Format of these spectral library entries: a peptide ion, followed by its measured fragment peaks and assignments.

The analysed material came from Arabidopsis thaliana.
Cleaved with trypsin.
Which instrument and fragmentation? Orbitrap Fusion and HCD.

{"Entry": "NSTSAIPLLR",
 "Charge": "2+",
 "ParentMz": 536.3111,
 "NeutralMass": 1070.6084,
 "x": [84.777,111.450,119.539,181.619,181.639,202.084,271.093,498.348,543.572,611.429,671.498,682.467,769.506,870.562],
 "h": [0.205,0.179,0.192,0.526,0.526,0.205,0.243,1.000,0.195,0.372,0.213,0.329,0.619,0.625],
 "assignment": ["","","","","","b2","","y4","","y5","","y6","y7",""]}
Est. probability: 0.99

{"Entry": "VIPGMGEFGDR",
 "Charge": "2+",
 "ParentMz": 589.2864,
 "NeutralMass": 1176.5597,
 "x": [86.096,96.481,101.071,104.053,107.265,110.071,127.086,129.102,136.076,155.081,158.092,173.128,175.119,181.629,185.165,187.072,187.144,197.128,201.123,213.160,215.139,243.134,258.127,267.145,286.122,290.147,330.144,343.143,347.167,385.256,406.173,418.241,426.180,469.240,472.186,474.205,477.208,483.211,494.235,517.308,619.253,623.278,680.299,749.397,774.410,791.300,793.362,811.338,820.456,821.459,851.332,868.360,936.445,937.469,947.408,948.387,965.412],
 "h": [0.101,0.012,0.010,0.021,0.014,0.019,0.042,0.011,0.028,0.239,0.013,0.014,0.139,0.018,0.313,0.011,0.031,0.018,0.020,0.075,0.057,0.018,0.016,0.010,0.053,0.016,0.011,0.020,0.039,0.021,0.014,0.028,0.011,0.010,0.040,0.049,0.013,1.000,0.129,0.014,0.013,0.054,0.313,0.012,0.021,0.038,0.011,0.254,0.011,0.012,0.011,0.540,0.013,0.013,0.011,0.016,0.561],
 "assignment": ["imm. L/I","","","imm. M","","","internal PG-CO","","","internal PG","y1-NH3","","y1","","a2","internal GE","","","","b2","","","","","internal PGM","y2","y3-NH3","internal PGMG","y3","","y7++","","","","internal PGMGE","y9-H2O++","y4-NH3","y9++","y4","","internal PGMGEF","y5","y6","","","","","y7","","","y8-NH3","y8","","","y9-H2O","y9-NH3","y9"]}
Est. probability: 0.99

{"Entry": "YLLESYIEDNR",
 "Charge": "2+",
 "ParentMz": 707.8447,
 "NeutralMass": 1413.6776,
 "x": [99.598,102.055,110.071,120.081,129.102,136.076,141.065,147.113,159.076,175.119,181.623,183.112,183.149,187.071,199.180,201.123,211.144,215.139,217.082,217.137,223.108,227.175,240.133,243.134,246.180,249.160,251.102,272.135,272.162,277.119,277.155,289.162,310.212,312.155,316.115,324.228,330.166,356.218,362.134,364.187,371.231,380.145,387.164,390.239,396.156,404.190,406.196,409.219,416.286,447.224,475.219,493.233,516.208,533.232,588.315,609.334,634.309,646.315,738.376,739.382,764.368,802.463,809.379,844.476,846.395,869.415,870.427,871.420,878.409,879.386,896.411,930.525,943.543,949.492,960.476,976.516,977.484,982.450,998.452,999.468,1000.461,1007.443,1025.453,1025.703,1042.597,1043.606,1056.519,1098.555,1099.532,1102.516,1120.526,1121.518,1138.536,1157.643,1169.615,1170.613,1186.659,1228.585,1251.616,1286.679],
 "h": [0.019,0.025,0.021,0.052,0.070,0.617,0.023,0.021,0.067,0.088,0.019,0.023,0.056,0.118,0.054,0.024,0.074,0.118,0.030,0.023,0.024,0.043,0.018,0.158,0.025,1.000,0.029,0.043,0.032,0.019,0.636,0.442,0.031,0.037,0.064,0.024,0.055,0.021,0.029,0.025,0.020,0.033,0.029,0.081,0.020,0.076,0.024,0.019,0.025,0.027,0.039,0.026,0.021,0.179,0.025,0.035,0.018,0.303,0.029,0.043,0.067,0.019,0.280,0.052,0.099,0.034,0.076,0.078,0.054,0.028,0.889,0.021,0.048,0.033,0.035,0.024,0.058,0.024,0.023,0.088,0.137,0.104,0.688,0.021,0.029,0.042,0.031,0.020,0.051,0.023,0.022,0.022,0.800,0.038,0.030,0.030,0.033,0.023,0.065,0.025],
 "assignment": ["","imm. E","","","","imm. Y","","","","y1","","","","","internal LL-CO","","","internal LE-CO","internal ES","","internal SY-CO","internal LL","","internal LE","","a2","internal SY","y2-NH3","","","b2","y2","","internal LES-H2O","","","internal LES","internal LLE","internal ESY-H2O","internal SYI","","internal ESY","y3-NH3","b3","","y3","internal YIE","","","","","internal LESY","y4-NH3","y4","","","","y5","","","","","y6","","","","","","y7-H2O","y7-NH3","y7","","","","","","","","","","","y8-H2O","y8","","","","","","","","y9-H2O","y9-NH3","y9","","","","","","y10",""]}
Est. probability: 0.99

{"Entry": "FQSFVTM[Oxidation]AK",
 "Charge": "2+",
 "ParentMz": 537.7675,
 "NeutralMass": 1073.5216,
 "x": [84.045,84.082,86.097,88.933,101.072,110.072,110.528,120.072,120.082,129.104,130.087,136.078,147.115,165.105,171.078,175.121,181.618,181.637,185.063,186.094,191.104,201.124,207.116,217.101,218.152,224.574,235.113,239.116,240.138,242.085,242.153,248.142,249.094,259.112,263.106,276.139,278.011,301.190,310.153,311.174,328.132,332.136,334.182,339.170,345.159,346.148,363.170,365.192,373.161,402.241,407.177,423.737,446.726,455.235,455.737,462.216,466.242,488.756,492.210,501.312,510.227,520.760,530.618,565.311,566.310,580.291,582.263,592.297,648.378,649.390,705.386,712.372,713.384,717.405,718.399,727.363,735.416,736.419,782.413,799.415,800.419,814.402,846.439,847.450,911.450,928.472,929.419],
 "h": [0.033,0.026,0.132,0.024,0.020,0.034,0.013,0.055,1.000,0.042,0.024,0.021,0.045,0.441,0.014,0.018,0.031,0.034,0.015,0.021,0.021,0.016,0.033,0.016,0.022,0.013,0.059,0.023,0.018,0.054,0.016,0.018,0.017,0.121,0.035,0.194,0.013,0.027,0.014,0.022,0.021,0.024,0.026,0.036,0.015,0.020,0.029,0.038,0.016,0.064,0.017,0.026,0.019,0.015,0.086,0.022,0.145,0.022,0.020,0.037,0.017,0.033,0.016,0.052,0.060,0.033,0.016,0.020,0.021,0.042,0.021,0.028,0.071,0.024,0.018,0.017,0.166,0.329,0.022,0.126,0.359,0.067,0.018,0.060,0.058,0.023,0.017],
 "assignment": ["imm. Q-NH3","imm. K-NH3","","","imm. Q","","","","imm. F","y1-H2O","y1-NH3","","y1","","","","","","","","","y2-NH3","","","y2","","","","","","","a2","","b2-NH3","","b2","","y3-CH4SO","","","","","internal SFV","","b3-H2O","b3-NH3","b3","y3","","y4-CH4SO","","","","y8-H2O++","","","y4","","","y5-CH4SO","","","","y5","","","","","y6-CH4SO","","","y6","","","","","y7-CH4SO","","","y7","","","","","","",""]}
Est. probability: 0.99

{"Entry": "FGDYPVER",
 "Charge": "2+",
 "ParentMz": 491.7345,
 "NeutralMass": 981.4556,
 "x": [86.096,91.807,110.024,110.071,120.080,120.091,129.102,136.075,155.081,169.133,173.092,175.118,177.102,181.620,181.635,197.128,205.097,211.110,235.119,248.139,250.645,251.102,285.133,287.134,304.161,320.123,326.173,342.154,389.013,403.229,431.007,440.250,455.193,461.001,483.256,500.282,534.305,551.796,600.318,600.824,646.316,663.345,664.325,665.323,778.372,835.391,965.515],
 "h": [0.034,0.014,0.012,0.062,1.000,0.023,0.031,0.116,0.032,0.016,0.020,0.161,0.127,0.017,0.031,0.017,0.119,0.013,0.036,0.041,0.053,0.042,0.024,0.032,0.031,0.274,0.017,0.033,0.015,0.049,0.017,0.018,0.056,0.016,0.072,0.568,0.044,0.024,0.024,0.028,0.016,0.411,0.015,0.022,0.159,0.291,0.015],
 "assignment": ["","","","","imm. F","","","imm. Y","","internal PV-CO","","y1","a2","","","internal PV","b2","","","","y4++","","","y2-NH3","y2","b3","internal PVE","","","y3","","","","","y4-NH3","y4","","","","","y5-NH3","y5","","","y6","y7",""]}
Est. probability: 0.99